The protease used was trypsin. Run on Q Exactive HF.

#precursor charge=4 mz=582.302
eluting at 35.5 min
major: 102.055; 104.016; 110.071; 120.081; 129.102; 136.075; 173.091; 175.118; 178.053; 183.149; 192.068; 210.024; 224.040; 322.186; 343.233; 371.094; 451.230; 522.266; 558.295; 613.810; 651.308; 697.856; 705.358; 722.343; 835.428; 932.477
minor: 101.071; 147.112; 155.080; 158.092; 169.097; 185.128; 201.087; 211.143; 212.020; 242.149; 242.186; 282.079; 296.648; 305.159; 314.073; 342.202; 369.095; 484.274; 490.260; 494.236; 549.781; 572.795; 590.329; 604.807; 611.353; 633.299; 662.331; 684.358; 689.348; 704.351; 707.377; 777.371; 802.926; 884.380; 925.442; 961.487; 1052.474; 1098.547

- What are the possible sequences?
  KLTPSTEGFHQPAPLAEAEFR
Confidence: confident, 99%

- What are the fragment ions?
  immonium Q (101.071) | immonium E (102.055) | immonium H (110.071) | immonium F (120.081) | y1-NH3 (158.092) | internal PA (169.097) | internal AE-CO (173.091) | y1 (175.118) | internal PL-CO (183.149) | internal LA (185.128) | internal AE (201.087) | internal PL (211.143) | b2 (242.186) | y2-NH3 (305.159) | y2 (322.186) | b3 (343.233) | y3 (451.230) | y4 (522.266) | b10++ (549.781) | b11-H2O++ (604.807) | b11++ (613.810) | y5-H2O (633.299) | y5 (651.308) | b12++ (662.331) | b13-NH3++ (689.348) | b13++ (697.856) | y6 (722.343) | b15++ (802.926) | y7 (835.428) | y8 (932.477) | b9 (961.487) | b10 (1098.547)

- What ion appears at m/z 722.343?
  The peak at m/z 722.343 comes from y6, that is, the last 6 residues (AEAEFR), charge 1+.